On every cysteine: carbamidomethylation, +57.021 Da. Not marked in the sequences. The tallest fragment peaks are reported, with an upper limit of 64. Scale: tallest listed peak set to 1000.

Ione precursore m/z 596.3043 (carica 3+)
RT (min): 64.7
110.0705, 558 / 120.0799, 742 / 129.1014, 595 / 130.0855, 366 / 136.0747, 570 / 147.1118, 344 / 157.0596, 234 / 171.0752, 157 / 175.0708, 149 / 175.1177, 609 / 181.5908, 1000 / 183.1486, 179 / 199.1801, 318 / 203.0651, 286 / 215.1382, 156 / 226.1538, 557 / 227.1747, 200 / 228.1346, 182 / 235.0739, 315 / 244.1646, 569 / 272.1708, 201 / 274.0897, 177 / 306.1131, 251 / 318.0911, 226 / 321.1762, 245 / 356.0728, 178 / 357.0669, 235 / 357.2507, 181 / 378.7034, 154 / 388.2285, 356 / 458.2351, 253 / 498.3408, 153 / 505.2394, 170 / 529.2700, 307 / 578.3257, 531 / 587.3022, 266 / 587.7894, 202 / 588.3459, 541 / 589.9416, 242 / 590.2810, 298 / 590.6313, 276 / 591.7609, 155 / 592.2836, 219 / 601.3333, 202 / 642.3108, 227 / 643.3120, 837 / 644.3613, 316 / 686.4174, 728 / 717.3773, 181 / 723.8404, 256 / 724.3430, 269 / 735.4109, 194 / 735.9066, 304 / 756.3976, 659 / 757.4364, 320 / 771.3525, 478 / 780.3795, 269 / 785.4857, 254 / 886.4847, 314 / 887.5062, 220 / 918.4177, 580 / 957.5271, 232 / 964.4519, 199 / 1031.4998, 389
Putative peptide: SDDPKVEFLLNAHSSK
How sure: secure, 99%
Elemental formula: C78H123N21O27 | Mass error: +0.8 ppm | Explained intensity: 39% | Neutral mass: 1785.891 Da
Peak labels: 110.0705: imm H, 120.0799: imm F, 129.1014: y1-H2O, 130.0855: y1-NH3, 147.1118: y1, 175.0708: a2, 203.0651: b2, 318.0911: b3, 321.1762: y3, 378.7034: y7²⁺, 458.2351: y4, 529.2700: y5, 590.6313: precursor-NH3³⁺, 601.3333: int. PKVEF, 642.3108: b6, 643.3120: y6, 735.4109: y13²⁺, 735.9066: y13²⁺+i, 756.3976: y7, 771.3525: b7, 918.4177: b8, 1031.4998: b9

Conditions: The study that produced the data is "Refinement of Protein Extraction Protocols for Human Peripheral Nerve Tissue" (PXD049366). The sample was sourced from Homo sapiens. Enzyme: trypsin. Mass spectrometer: Orbitrap Eclipse. Fragmentation method: HCD.